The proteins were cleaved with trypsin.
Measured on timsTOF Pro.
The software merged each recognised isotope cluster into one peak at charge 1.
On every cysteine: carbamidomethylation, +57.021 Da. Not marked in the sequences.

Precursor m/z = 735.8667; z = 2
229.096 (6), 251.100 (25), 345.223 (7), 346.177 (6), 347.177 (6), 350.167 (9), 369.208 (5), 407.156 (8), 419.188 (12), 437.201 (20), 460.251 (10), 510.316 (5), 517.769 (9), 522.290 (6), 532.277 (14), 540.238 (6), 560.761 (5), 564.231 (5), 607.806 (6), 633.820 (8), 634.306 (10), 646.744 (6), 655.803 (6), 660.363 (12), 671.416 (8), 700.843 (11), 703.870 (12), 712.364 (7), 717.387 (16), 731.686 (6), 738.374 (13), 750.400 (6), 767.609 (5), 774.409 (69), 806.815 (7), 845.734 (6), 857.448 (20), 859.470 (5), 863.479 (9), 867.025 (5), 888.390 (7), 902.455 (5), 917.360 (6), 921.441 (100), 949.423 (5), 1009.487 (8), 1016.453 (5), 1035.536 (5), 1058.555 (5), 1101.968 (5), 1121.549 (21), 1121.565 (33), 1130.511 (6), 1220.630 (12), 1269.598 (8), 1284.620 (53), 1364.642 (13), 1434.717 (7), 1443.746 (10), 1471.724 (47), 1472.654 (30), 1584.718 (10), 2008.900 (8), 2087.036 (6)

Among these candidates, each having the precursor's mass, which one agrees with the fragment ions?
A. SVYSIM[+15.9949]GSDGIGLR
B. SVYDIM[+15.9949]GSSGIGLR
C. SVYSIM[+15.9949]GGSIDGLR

Answer: C

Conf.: secure, 99%
Peak annotations:
y3 +GLR	345.223
y4 +D	460.251
y6 +SI	660.363
y7 +G	717.387
y8 +G	774.409
y9 +M[+15.9949]	921.441
y10++ +I	517.769
y11 +S	1121.565
y12 +Y	1284.620
b3 +SVY	350.167
b4 +S	437.201
y9-CH4SO	857.448
y12-CH4SO	1220.630
y12-NH3++	634.306
b4-H2O	419.188
b5-H2O	532.277
int YS	251.100